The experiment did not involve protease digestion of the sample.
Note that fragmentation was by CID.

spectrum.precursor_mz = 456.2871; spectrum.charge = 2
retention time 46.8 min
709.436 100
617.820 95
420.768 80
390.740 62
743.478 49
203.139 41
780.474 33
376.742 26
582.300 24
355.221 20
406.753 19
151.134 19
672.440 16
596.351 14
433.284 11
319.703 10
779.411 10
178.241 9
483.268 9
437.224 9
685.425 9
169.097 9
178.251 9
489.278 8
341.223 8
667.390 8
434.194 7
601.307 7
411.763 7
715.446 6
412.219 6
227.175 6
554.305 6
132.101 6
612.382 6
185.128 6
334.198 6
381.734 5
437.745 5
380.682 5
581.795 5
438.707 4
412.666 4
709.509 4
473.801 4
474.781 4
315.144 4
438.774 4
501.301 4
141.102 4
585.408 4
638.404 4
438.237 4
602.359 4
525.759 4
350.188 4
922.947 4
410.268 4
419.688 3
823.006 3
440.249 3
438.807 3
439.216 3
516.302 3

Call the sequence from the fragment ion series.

Precursor record: m/z 456.2871 | charge 2+ | neutral mass 910.560 Da.

y ions: C-terminus first, starting mass water plus a proton (19.018):
y1 132.101: +113.083 = L/I
y2 203.139: +71.038 = A
y? 585.408: +382.269 = an open gap
y? 672.440: +87.032 = S
y? 743.478: +71.038 = A
Step from the last y ion to MH+: 168.09 = a mass that would fit A + P

b series | from N-terminus | start H+ (1.007):
b2 169.097: +168.090 = a mass that would fit A + P
b? 483.268: +314.171 = a mass that would fit K + W
b? 596.351: +113.083 = L/I
b? 709.436: +113.085 = L/I
b? 780.474: +71.038 = A
From the last b ion to the whole peptide (MH+, less water): 113.08 = L/I

The complement of y 585.408 lies 156.10 from b 483.268: R

Together the steps give (168.090 Da)ASRLLAL, with each open stretch written as its mass. L is written for L/I.

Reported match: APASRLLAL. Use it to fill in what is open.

168.090: AP, 168.090 by calculation
Its calculated mass is 910.560 Da, and the precursor gives 910.560.

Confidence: confident
Peak labels: 132.101 = y1 | 203.139 = y2 | 585.408 = y5 | 672.440 = y6 | 743.478 = y7 | 420.768 = y8++ | 169.097 = b2 | 483.268 = b5 | 596.351 = b6 | 709.436 = b7 | 355.221 = b7++ | 780.474 = b8 | 390.740 = b8++ | 185.128 = y2-H2O | 411.763 = y8-H2O++ | 381.734 = b8-H2O++ | 141.102 = a2 | 227.175 = internal LL